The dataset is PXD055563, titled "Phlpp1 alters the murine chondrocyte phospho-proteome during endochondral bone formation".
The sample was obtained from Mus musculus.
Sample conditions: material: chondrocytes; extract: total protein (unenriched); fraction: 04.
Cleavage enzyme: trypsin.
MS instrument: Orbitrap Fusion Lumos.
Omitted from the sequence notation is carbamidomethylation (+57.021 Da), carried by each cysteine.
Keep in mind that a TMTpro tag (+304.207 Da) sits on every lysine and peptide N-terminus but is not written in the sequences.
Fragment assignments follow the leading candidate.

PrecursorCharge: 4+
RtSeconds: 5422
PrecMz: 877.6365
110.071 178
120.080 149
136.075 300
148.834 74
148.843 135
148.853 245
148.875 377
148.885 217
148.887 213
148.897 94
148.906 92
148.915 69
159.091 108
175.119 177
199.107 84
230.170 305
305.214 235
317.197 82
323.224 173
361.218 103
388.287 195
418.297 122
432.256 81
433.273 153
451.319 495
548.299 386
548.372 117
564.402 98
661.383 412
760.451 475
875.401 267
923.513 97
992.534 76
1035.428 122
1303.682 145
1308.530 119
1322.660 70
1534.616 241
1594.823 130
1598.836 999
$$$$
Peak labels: y1 +R = 175.119, y3 +SV = 361.218, y4 +A = 432.256, y8 = 875.401, y9 +C = 1035.428, y12 +SGE = 1308.530, y14 +PE = 1534.616, b1 +Q = 433.273, b2 +D = 548.299, b3 +I = 661.383, b4 +V = 760.451, b5 +Y = 923.513, b6-H2O = 992.534, Y immonium = 136.075, W immonium = 159.091, intact tag = 305.214
Candidate sequences:
- QDIVYSVTCEQCWPESGECGPCEASVR 90%
Theoretical neutral mass: 3506.5172 Da
Intensity explained: 41%
Species: Mus musculus
Observed mass: 3506.517 Da